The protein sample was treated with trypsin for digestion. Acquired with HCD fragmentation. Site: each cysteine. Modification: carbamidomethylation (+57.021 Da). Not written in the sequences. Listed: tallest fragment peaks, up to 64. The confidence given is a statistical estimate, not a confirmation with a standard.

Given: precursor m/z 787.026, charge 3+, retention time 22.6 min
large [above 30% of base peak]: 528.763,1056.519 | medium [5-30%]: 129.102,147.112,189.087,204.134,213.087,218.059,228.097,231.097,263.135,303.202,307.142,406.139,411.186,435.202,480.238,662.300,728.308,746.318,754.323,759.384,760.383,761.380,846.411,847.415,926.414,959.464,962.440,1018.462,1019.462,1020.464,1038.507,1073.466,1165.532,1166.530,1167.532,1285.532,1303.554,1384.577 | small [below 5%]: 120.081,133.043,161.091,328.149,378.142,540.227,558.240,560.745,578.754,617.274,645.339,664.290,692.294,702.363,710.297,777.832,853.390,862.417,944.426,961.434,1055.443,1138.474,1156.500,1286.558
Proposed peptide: EEKTEEPTETEPPTVDEDVGK - almost certain, 99%
Monoisotopic mass: 2358.0598 Da
Matched intensity: 53%
From protein: Endoplasmin (Hsp90b1, A0A2B4RPD3)
Position in protein: 24-44
Observed mass: 2358.056 Da
Peptide ends: one end was not made by the enzyme
Annotated peaks:
147.112 y1
204.134 y2
303.202 y3
662.300 y6
862.417 y8
959.464 y9
480.238 y9^2
1056.519 y10
528.763 y10^2
617.274 b5
746.318 b6
944.426 b8
1073.466 b9
1303.554 b11
129.102 y1-H2O
1038.507 y10-H2O
728.308 b6-H2O
926.414 b8-H2O
1055.443 b9-H2O
1156.500 b10-H2O
578.754 b10-H2O^2
1285.532 b11-H2O
692.294 b12-NH3^2
231.097 a2
328.149 int(EPT)
558.240 int(PTETE)